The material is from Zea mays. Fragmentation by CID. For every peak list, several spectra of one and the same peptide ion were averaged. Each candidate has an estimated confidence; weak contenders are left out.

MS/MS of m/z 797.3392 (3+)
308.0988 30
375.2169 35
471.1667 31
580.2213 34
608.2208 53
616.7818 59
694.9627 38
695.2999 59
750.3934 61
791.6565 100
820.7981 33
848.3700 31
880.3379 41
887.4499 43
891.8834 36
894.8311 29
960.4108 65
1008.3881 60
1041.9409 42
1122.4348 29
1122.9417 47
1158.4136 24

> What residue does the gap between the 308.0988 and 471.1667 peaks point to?
Observed 163.0679, residue mass 163.0633, matched to tyrosine (Y).

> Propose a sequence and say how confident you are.
C[+57.0215]FYHSGQYDSEEHFIDLDK
Posterior probability: 99%
Other candidates: none close

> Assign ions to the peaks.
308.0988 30 b2
375.2169 35 y3
471.1667 31 b3
580.2213 34 a4
608.2208 53 b4
616.7818 59 y10(2+)
694.9627 38 y17(3+)
695.2999 59 y17(3+) M+1
750.3934 61 y6
791.6565 100 p-NH3(3+)
820.7981 33 b13(2+)
848.3700 31 y14(2+)
880.3379 41 b7
887.4499 43 y7
891.8834 36 y15(2+)
894.8311 29 unknown
960.4108 65 y16(2+)
1008.3881 60 b16(2+)
1041.9409 42 y17(2+)
1122.4348 29 b18(2+)
1122.9417 47 b18(2+) M+1
1158.4136 24 b9